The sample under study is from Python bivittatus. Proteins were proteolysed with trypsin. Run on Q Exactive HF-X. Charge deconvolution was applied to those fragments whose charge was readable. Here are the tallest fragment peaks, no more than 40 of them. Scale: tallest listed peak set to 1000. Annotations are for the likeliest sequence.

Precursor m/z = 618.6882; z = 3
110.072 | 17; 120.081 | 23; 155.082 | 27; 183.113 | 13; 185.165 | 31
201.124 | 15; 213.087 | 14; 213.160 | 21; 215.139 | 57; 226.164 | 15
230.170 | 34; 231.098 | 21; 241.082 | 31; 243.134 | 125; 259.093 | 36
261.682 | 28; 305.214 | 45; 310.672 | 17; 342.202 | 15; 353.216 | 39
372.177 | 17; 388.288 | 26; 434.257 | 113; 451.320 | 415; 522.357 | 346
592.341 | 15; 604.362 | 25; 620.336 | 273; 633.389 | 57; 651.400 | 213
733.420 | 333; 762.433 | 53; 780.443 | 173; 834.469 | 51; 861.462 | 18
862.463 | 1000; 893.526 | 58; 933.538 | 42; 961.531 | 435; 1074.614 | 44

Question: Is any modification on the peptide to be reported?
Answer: Yes. What should be reported: a TMTpro tag on the N-terminus and a TMTpro tag on K10.

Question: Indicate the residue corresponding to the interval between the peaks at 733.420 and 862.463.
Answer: The match is glutamate (E): gap 129.043, residue mass 129.043.

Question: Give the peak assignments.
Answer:
451.32	y1 +K(tmtpro)
226.16	y1++
522.36	y2 +A
261.68	y2++
651.40	y3 +E
780.44	y4 +E
893.53	y5 +L
434.26	b1 +(tmtpro)-E
620.34	b2 +W
733.42	b3 +L
862.46	b4 +E
961.53	b5 +V
1074.61	b6 +L
633.39	y3-H2O
762.43	y4-H2O
592.34	a2
834.47	a4
933.54	a5
185.17	VL-CO internal
213.16	VL internal
215.14	LE-CO internal
231.10	EE-CO internal
241.08	EE-H2O internal
243.13	LE internal
259.09	EE internal
342.20	LEV internal
372.18	LEE internal
305.21	intact tag

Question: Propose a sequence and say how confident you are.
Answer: (tmtpro)-EWLEVLEEAK(tmtpro) - 0.99

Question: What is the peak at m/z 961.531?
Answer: mz=961.531; ion=b5; description=the first 5 residues (EWLEV), charge 1+